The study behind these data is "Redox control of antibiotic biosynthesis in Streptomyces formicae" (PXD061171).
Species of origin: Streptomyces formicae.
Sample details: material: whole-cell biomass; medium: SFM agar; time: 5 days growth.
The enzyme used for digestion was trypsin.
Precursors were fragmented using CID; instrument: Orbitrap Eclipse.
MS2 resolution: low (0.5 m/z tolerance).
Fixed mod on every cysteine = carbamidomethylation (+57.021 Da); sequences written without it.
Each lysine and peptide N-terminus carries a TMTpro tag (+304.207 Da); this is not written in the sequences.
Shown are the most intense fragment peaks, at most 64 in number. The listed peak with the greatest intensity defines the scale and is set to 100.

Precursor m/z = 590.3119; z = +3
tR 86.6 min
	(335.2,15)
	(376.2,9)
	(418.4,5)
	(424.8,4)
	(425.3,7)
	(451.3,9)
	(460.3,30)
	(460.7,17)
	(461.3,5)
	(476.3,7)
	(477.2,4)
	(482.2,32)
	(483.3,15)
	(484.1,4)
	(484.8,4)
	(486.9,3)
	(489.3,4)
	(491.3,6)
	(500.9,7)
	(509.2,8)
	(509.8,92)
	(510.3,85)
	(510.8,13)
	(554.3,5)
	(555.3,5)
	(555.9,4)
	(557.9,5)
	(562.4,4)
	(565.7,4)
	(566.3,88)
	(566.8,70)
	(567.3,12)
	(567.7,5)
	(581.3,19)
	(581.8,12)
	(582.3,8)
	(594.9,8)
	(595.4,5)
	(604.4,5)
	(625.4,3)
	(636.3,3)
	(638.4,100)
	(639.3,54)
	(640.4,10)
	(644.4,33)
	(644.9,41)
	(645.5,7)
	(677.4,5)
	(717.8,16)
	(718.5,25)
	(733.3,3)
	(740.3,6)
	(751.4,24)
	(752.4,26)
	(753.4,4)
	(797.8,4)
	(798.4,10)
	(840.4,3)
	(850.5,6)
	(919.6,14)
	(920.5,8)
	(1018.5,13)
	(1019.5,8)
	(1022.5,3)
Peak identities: y2+ at 335.2, y3+ at 482.2, y4+ at 581.3, y5+ at 638.4, y6+ at 751.4, y7+ at 850.5, b3+ at 604.4, b4+ at 733.3, b6+ at 919.6, b6++ at 460.3, b7+ at 1018.5, b7++ at 509.8, b8++ at 566.3, b9++ at 594.9, b10++ at 644.4, b11++ at 717.8, b12++ at 798.4, b6-H2O++ at 451.3, y6++ or a1+ at 376.2, y5+ isotope at 639.3, b6+ isotope at 920.5, b7+ isotope at 1019.5
What it could be:
  VAEEDAVLGVFCR (prob. 0.99)
Modified residues: only the fixed ones
Formula: C71[13C]7H126N18[15N]2O24S
Mass error: -0.6 ppm
Matched intensity: 56%
Bond coverage: 9 of 12
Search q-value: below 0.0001
Source protein: Enoyl-CoA hydratase (KY5_1887c, A0A291Q5Y6)
Neutral mass: 1767.914 Da